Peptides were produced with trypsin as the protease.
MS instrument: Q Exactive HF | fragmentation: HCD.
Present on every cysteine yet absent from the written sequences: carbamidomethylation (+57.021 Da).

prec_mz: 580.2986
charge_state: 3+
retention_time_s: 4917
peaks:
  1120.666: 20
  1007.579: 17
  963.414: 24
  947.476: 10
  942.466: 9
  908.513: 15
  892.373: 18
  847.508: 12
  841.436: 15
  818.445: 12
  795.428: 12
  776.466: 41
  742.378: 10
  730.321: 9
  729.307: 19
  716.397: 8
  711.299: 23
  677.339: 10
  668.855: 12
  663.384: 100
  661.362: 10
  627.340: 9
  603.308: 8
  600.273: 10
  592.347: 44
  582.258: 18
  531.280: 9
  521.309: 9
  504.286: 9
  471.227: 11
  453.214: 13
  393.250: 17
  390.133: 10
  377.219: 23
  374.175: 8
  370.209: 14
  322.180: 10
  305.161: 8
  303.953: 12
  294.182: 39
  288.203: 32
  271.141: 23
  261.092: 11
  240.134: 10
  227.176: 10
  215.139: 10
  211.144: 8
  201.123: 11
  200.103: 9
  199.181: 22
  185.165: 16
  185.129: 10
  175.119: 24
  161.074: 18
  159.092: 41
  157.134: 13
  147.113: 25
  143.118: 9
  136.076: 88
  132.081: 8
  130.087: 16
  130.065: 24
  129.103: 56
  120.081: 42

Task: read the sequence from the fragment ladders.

Precursor (3+) at m/z 580.2986: neutral mass 1737.874 Da.

y series, read from the C-terminus, starting from water plus a proton (19.018):
y1 147.113: +128.095 = K
y2 294.182: +147.069 = F
y3 393.250: +99.068 = V
y4 521.309: +128.059 = Q
y5 592.347: +71.038 = A
y6 663.384: +71.037 = A
y7 776.466: +113.082 = L/I
y8 847.508: +71.042 = A
From the last y ion to the intact peptide (MH+): 891.37 = unidentified residues

b series, N-terminal residue first, counted from a proton (1.007):
b(n) 471.227: +470.220 = unidentified residues
b(n) 600.273: +129.046 = E
b(n) 729.307: +129.034 = E
b(n) 892.373: +163.066 = Y
b(n) 963.414: +71.041 = A

Result: <gap 470.220>EEYALAAQVFK, incomplete where a mass is shown. L stands for leucine or isoleucine, which have the same mass.

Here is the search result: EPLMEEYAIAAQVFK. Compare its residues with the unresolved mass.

Gap 470.220 -> EPLM (470.220)
The whole peptide comes to 1737.865 Da, against 1737.874 measured.

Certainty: very strong
Fragment annotation:
120.081: imm. F
129.103: y1-H2O
130.087: y1-NH3
136.076: imm. Y
147.113: y1
157.134: int AI-CO
185.129: int AI
200.103: int AQ
211.144: int PL
261.092: int ME
271.141: int AAQ
294.182: y2
322.180: b3-H2O
370.209: int AAQV
374.175: int LME
390.133: int MEE
393.250: y3
453.214: b4-H2O
471.227: b4
504.286: y4-NH3
521.309: y4
582.258: b5-H2O
592.347: y5
600.273: b5
663.384: y6
711.299: b6-H2O
729.307: b6
776.466: y7
847.508: y8
892.373: b7
963.414: b8